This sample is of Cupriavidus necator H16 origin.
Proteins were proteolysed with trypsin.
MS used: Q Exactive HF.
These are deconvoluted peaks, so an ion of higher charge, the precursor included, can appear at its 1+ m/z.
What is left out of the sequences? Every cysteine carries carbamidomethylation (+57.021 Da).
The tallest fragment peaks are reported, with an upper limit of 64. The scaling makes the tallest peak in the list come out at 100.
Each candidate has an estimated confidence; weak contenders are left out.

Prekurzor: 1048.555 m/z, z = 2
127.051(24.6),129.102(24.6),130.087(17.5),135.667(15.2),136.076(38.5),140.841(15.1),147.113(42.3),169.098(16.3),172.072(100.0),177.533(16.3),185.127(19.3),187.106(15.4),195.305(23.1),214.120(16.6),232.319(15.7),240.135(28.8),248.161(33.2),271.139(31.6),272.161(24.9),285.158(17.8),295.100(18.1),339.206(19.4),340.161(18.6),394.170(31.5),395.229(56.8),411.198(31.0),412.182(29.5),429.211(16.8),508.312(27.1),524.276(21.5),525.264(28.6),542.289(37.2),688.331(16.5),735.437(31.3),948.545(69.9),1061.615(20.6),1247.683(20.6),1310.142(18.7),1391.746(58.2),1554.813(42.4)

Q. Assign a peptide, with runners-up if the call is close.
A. GNVSALYGSDAIGGVVQIFTK
Probability: 0.99
Not ruled out: none in contention

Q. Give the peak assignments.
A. 129.102 = y1-H2O, 130.087 = y1-NH3, 136.076 = immonium Y, 147.113 = y1, 169.098 = internal-VS-H2O, 172.072 = b2, 185.127 = internal-AL, 187.106 = internal-VS, 214.120 = internal-NV, 248.161 = y2, 271.139 = b3, 272.161 = internal-SAL, 340.161 = b4-H2O, 395.229 = y3, 411.198 = b5-H2O, 412.182 = b5-NH3, 429.211 = b5, 508.312 = y4, 524.276 = b6-H2O, 525.264 = b6-NH3, 542.289 = b6, 688.331 = b7-NH3, 735.437 = y6, 948.545 = y9, 1061.615 = y10, 1247.683 = y12, 1391.746 = y14, 1554.813 = y15